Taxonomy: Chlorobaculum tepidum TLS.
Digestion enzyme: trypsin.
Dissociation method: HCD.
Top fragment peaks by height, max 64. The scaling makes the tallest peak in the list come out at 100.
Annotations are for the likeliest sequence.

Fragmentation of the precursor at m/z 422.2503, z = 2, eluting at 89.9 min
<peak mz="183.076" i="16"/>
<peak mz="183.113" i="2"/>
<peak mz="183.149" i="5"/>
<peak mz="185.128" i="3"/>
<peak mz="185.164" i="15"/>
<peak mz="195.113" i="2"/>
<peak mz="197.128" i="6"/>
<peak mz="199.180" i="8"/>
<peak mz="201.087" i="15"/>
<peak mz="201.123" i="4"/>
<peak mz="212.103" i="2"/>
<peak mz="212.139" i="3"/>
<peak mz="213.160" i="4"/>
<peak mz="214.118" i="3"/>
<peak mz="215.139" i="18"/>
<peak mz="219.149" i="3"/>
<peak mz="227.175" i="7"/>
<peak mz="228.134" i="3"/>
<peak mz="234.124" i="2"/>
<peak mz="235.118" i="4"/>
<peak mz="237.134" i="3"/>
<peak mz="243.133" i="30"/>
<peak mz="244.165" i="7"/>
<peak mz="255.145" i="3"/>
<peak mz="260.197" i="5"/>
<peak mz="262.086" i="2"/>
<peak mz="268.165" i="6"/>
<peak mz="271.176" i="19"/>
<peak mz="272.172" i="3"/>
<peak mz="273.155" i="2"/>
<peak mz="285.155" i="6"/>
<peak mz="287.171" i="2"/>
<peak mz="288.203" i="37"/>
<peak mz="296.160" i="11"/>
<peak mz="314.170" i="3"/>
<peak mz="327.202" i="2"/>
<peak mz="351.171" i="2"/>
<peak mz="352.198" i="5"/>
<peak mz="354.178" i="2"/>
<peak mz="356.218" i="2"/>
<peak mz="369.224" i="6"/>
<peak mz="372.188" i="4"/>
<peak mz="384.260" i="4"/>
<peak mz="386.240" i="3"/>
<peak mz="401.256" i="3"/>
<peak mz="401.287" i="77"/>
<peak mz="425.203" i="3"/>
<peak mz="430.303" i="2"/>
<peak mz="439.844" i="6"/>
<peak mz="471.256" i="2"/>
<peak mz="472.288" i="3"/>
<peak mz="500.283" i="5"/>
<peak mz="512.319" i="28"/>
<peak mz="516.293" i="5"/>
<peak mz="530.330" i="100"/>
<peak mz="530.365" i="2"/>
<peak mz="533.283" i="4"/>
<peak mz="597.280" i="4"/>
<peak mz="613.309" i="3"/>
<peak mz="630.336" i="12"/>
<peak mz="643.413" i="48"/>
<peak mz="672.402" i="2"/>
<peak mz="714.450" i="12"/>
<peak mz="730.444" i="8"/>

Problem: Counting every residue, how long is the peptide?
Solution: Length: 7 residues.

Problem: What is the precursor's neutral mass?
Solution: The value is 842.486 Da, the product of (m/z − 1.00728) and 2.

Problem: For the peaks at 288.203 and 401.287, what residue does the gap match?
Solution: For a gap of 113.084, the match is leucine or isoleucine (L/I), with residue mass 113.084.

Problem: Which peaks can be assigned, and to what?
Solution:
288.203	y2 +IR
401.287	y3 +I
530.330	y4 +E
643.413	y5 +L
714.450	y6 +A
201.087	b2 +EA
314.170	b3 +L
271.176	y2-NH3
384.260	y3-NH3
512.319	y4-H2O
183.076	b2-H2O
296.160	b3-H2O
425.203	b4-H2O
185.128	internal AL
199.180	internal II-CO
215.139	internal LE-CO
227.175	internal II
243.133	internal LE
356.218	internal LEI

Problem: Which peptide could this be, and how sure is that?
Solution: EALEIIR
Confidence: 99%

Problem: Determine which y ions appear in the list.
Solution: y2, y3, y4, y5 and y6.

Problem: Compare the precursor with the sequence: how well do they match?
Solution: Theoretical m/z 422.2504; mass error -0.1 ppm.

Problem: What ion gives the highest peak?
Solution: Assignment for m/z 530.330: y4, i.e. the last 4 residues (EIIR), charge 1+.

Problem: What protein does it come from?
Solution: Glutamate synthase, small subunit, putative (CT0282, Q8KFP0), residues 57 to 63.